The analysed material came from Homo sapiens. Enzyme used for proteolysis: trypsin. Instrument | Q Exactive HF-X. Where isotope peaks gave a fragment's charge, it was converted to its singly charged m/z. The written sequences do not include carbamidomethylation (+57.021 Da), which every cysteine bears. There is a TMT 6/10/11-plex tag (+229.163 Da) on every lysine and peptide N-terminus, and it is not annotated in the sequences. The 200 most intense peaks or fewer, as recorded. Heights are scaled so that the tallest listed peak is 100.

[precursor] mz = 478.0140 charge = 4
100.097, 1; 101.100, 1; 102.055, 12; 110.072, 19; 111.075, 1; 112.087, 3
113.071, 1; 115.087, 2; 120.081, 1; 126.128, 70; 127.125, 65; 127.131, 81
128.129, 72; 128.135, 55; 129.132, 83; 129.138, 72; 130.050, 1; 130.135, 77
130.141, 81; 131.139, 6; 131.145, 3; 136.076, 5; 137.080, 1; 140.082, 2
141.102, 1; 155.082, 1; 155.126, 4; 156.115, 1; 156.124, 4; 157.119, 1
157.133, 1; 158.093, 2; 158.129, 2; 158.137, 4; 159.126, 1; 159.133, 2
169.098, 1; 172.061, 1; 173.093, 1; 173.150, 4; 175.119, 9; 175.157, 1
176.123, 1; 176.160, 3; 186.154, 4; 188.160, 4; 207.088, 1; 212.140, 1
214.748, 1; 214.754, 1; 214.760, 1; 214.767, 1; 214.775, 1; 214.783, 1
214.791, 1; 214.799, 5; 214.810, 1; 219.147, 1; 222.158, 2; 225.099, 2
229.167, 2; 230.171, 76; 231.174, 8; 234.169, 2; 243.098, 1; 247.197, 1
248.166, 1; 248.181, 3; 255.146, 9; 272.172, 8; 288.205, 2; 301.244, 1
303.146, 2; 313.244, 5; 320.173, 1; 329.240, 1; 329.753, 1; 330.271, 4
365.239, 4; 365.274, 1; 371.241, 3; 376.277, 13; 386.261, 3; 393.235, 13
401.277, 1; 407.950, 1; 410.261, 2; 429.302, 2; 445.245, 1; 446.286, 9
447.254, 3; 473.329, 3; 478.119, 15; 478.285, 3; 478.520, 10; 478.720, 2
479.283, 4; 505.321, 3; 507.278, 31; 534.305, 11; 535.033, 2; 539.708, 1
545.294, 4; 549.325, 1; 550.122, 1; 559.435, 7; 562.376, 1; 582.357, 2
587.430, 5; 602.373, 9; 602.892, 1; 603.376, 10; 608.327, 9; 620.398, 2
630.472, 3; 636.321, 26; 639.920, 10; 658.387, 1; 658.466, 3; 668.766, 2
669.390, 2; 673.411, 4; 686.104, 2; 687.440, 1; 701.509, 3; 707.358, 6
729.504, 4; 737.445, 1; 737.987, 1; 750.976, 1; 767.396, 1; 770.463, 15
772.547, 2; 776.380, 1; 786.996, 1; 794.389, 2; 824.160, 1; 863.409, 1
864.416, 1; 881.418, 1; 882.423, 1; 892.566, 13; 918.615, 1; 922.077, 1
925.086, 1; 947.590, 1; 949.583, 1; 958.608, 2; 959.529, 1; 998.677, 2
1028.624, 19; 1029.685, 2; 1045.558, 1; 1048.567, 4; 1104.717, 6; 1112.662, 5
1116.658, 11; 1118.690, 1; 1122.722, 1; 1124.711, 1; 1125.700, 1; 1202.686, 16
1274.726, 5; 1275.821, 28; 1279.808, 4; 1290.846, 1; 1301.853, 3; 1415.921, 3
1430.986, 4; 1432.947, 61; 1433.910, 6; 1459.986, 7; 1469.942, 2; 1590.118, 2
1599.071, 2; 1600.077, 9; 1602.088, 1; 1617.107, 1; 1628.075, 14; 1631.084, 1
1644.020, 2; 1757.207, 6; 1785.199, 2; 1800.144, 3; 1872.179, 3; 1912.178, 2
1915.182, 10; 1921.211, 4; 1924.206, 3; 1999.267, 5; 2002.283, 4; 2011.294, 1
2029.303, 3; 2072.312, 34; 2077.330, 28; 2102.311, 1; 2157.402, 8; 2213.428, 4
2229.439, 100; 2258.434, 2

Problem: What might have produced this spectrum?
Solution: YNEASSHKYVPR (secure, 99%)

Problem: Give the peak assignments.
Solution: immonium E (102.055); immonium H (110.072); immonium H isotope (111.075); immonium R-NH3 (112.087); tag reporter (126.128); tag reporter (127.125); tag reporter (127.131); tag reporter (128.129); tag reporter (128.135); tag reporter (129.132); tag reporter (129.138); tag reporter (130.135); tag reporter (130.141); tag reporter (131.139); tag reporter (131.145); immonium Y (136.076); immonium Y isotope (137.080); y1-NH3 (158.093); y1 (175.119); y1 isotope (176.123); tag ion (230.171); tag ion isotope (231.174); y2-NH3 (255.146); y2 (272.172); a1 (365.239); y3 (371.241); b1 (393.235); y5²⁺ (446.286); b2 (507.278); y4 (534.305); y7-H2O²⁺ (549.325); int(SHK) (582.357); a3 (608.327); int(KYV) (620.398); b3 (636.321); int(HKY) (658.387); int(SSHK) (669.390); b4 (707.358); b5-H2O (776.380); b5 (794.389); b6-H2O (863.409); b6 (881.418); y6 (1028.624); y8 (1202.686)

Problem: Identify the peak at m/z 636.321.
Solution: Identity of m/z 636.321: b3 - the first 3 residues (YNE), charge 1+.